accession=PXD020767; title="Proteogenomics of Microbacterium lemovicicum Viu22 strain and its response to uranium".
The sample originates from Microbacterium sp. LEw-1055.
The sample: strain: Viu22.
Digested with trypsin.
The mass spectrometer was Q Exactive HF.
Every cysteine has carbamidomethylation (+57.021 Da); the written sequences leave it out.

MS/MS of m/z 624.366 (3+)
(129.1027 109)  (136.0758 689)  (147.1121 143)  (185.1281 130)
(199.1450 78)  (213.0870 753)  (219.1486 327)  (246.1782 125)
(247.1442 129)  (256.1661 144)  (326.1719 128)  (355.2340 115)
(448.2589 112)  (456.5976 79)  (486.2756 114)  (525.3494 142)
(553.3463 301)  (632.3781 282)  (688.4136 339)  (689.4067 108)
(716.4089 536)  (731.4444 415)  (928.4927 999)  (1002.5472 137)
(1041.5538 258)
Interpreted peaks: 129.1027 -> y1-H2O | 136.0758 -> Y immonium | 147.1121 -> y1 | 185.1281 -> AL internal | 199.1450 -> VV internal | 213.0870 -> PD internal | 246.1782 -> y2 | 256.1661 -> ALA internal | 326.1719 -> PDL internal | 355.2340 -> VALA internal | 448.2589 -> y4 | 525.3494 -> a5 | 553.3463 -> b5 | 632.3781 -> y6 | 688.4136 -> a6 | 716.4089 -> b6 | 731.4444 -> y7 | 928.4927 -> b8 | 1041.5538 -> b9
Candidates, best first:
- RPISVYPDLVVALAMVK, probability 0.99
Modifications: none
Formula: C87H147N21O22S
Matched intensity: 87%
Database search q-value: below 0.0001
Precursor neutral mass: 1870.076 Da